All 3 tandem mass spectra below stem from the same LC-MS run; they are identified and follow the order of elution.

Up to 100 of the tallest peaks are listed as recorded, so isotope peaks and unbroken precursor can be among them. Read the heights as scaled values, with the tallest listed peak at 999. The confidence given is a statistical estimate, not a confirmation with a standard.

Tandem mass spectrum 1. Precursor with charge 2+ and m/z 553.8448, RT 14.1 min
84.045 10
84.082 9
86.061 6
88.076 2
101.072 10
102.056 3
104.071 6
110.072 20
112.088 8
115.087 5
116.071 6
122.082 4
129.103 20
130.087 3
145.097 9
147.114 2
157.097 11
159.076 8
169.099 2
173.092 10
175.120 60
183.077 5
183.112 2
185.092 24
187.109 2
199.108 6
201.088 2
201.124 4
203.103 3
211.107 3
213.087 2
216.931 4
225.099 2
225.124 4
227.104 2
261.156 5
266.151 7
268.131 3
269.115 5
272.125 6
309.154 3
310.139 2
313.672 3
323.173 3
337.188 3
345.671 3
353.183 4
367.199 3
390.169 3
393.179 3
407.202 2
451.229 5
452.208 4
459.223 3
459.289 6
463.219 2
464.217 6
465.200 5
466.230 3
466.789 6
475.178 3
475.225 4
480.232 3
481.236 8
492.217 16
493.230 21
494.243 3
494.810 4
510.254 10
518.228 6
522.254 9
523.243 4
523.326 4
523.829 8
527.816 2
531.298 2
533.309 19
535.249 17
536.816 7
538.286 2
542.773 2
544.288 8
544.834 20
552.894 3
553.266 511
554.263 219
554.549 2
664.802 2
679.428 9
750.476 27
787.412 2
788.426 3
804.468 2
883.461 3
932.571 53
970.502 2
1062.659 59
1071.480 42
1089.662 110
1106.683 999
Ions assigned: [(175.12, "y1"), (679.43, "y5"), (173.09, "b2"), (804.47, "b7"), (932.57, "b8"), (466.79, "b8^2+"), (533.31, "y4-H2O"), (459.29, "y7-NH3^2+"), (494.81, "y8-NH3^2+"), (145.10, "a2"), (544.83, "precursor-H2O^2+"), (1106.68, "precursor"), (84.08, "imm(K-NH3)"), (112.09, "imm(R-NH3)")]
Assignment: TAVRKFTKR
Posterior probability: 0.90
Chemical formula: C49H87N17O12; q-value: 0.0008; Precursor neutral mass: 1105.675 Da

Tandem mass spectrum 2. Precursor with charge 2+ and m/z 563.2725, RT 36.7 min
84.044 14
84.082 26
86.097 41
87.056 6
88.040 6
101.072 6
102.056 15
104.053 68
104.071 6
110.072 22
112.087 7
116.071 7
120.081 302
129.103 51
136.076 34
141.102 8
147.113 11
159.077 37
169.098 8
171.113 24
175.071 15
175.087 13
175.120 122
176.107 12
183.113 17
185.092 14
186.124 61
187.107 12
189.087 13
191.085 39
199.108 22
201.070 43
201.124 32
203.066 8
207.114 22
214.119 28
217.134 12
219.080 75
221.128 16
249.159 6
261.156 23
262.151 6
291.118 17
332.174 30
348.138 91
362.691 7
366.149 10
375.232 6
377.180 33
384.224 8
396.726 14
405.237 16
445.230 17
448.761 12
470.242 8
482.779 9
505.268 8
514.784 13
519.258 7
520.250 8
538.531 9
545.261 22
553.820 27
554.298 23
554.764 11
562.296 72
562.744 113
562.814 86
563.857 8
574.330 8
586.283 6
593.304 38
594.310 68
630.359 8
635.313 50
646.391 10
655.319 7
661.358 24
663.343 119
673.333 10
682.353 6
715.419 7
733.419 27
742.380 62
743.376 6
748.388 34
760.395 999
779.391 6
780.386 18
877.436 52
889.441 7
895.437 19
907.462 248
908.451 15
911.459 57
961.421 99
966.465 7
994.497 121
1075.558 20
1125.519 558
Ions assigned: [(175.12, "y1"), (377.18, "y3"), (505.27, "y4"), (663.34, "y6"), (332.17, "y6^2+"), (760.40, "y7"), (907.46, "y8"), (994.50, "y9"), (219.08, "b2"), (366.15, "b3"), (545.26, "y5-NH3"), (742.38, "y7-H2O"), (445.23, "y8-H2O^2+"), (201.07, "b2-H2O"), (348.14, "b3-H2O"), (191.09, "a2"), (554.76, "precursor-NH3^2+"), (159.08, "int. TG"), (171.11, "int. PT-CO"), (175.07, "int. SD-CO"), (186.12, "int. GK"), (199.11, "int. PT"), (203.07, "int. SD"), (384.22, "int. PTGK"), (586.28, "int. PTGKSD"), (84.08, "imm(K-NH3)"), (88.04, "imm(D)"), (104.05, "imm(M)"), (112.09, "imm(R-NH3)"), (120.08, "imm(F)")]
Assignment: MSFPTGKSDR
Posterior probability: 0.99
Chemical formula: C47H76N14O16S; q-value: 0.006; Precursor neutral mass: 1124.530 Da

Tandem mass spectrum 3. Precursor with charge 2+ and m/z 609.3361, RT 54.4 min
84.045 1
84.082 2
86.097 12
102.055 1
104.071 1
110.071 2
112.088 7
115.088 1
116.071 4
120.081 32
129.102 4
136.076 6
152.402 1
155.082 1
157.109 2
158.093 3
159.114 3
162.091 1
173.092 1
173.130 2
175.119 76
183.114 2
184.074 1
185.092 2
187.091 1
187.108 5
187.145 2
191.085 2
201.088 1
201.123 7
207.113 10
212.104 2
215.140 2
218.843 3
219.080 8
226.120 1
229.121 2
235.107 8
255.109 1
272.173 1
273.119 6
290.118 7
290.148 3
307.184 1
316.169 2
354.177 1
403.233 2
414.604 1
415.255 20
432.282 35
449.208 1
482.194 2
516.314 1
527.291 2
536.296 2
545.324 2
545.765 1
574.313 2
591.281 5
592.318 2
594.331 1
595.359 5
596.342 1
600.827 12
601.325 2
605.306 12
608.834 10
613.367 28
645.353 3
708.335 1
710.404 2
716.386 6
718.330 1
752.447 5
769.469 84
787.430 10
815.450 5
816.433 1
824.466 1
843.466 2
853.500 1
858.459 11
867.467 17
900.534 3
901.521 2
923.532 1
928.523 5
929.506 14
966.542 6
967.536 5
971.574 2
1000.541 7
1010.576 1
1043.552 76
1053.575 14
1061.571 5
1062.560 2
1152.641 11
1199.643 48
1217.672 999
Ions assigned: [(175.12, "y1"), (290.15, "y2"), (403.23, "y3"), (516.31, "y4"), (613.37, "y5"), (307.18, "y5^2+"), (769.47, "y6"), (235.11, "b2"), (449.21, "b4"), (605.31, "b5"), (815.45, "b7"), (928.52, "b8"), (1043.55, "b9"), (157.11, "y1-H2O"), (158.09, "y1-NH3"), (273.12, "y2-NH3"), (595.36, "y5-H2O"), (596.34, "y5-NH3"), (752.45, "y6-NH3"), (867.47, "y7-NH3"), (966.54, "y8-NH3"), (1053.58, "y9-NH3"), (527.29, "y9-NH3^2+"), (316.17, "b3-H2O"), (207.11, "a2"), (900.53, "a8"), (600.83, "precursor-NH3^2+"), (1217.67, "precursor"), (86.10, "imm(L/I)"), (112.09, "imm(R-NH3)"), (120.08, "imm(F)"), (601.33, "precursor-NH3^2+ 13C")]
Assignment: FSVDRPIIDR
Posterior probability: 0.90
Chemical formula: C54H88N16O16; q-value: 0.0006; Precursor neutral mass: 1216.658 Da

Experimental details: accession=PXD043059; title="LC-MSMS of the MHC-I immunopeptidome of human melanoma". The biological material was derived from Homo sapiens. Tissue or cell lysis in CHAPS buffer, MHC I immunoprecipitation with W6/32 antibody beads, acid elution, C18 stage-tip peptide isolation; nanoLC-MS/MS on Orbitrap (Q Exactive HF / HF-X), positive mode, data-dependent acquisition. Sample details: extract: MHC class I immunoprecipitated peptides. No enzymatic digestion preceded the measurement of these peptides.